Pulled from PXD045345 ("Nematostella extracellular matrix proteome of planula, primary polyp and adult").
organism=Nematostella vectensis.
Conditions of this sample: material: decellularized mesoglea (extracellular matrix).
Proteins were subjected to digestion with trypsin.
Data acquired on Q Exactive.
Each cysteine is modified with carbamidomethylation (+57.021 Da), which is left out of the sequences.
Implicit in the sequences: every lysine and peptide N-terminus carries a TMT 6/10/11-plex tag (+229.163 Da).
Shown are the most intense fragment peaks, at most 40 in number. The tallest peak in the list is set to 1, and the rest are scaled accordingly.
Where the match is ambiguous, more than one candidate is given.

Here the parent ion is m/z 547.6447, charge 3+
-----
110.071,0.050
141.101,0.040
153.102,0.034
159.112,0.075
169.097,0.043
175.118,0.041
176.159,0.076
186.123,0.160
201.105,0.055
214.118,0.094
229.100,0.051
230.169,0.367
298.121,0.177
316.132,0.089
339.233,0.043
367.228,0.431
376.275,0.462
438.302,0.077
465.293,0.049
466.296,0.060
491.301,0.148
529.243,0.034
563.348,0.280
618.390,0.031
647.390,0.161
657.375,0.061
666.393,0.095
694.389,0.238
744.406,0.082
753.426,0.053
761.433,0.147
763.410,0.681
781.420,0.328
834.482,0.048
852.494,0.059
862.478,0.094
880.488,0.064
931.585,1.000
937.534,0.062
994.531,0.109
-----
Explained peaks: y1 = 376.28, y2 = 491.30, y4 = 647.39, y5 = 761.43, b1 = 367.23, b2 = 466.30, b3 = 563.35, b4 = 694.39, b5 = 781.42, b6 = 880.49, b7 = 994.53, y5-17 = 744.41, b5-18 = 763.41, b6-18 = 862.48, a1 = 339.23, a2 = 438.30, a4 = 666.39, a5 = 753.43, a6 = 852.49, int(VN-28) = 186.12, int(PM-28) = 201.11, int(VN) = 214.12, int(PM) = 229.10, int(PMS-18) = 298.12, int(PMS) = 316.13, int(PMSVN) = 529.24, immonium H = 110.07, cleaved tag = 230.17
Peptide: HVPMSVNVGDK
How sure: 99%
Mods: only the fixed ones; Formula: C66[13C]8H123N17[15N]2O20S; Calculated monoisotopic mass: 1639.9122 Da; Precursor mass error: +0.1 ppm; Protein's organism: Nematostella vectensis; Neutral mass: 1639.912 Da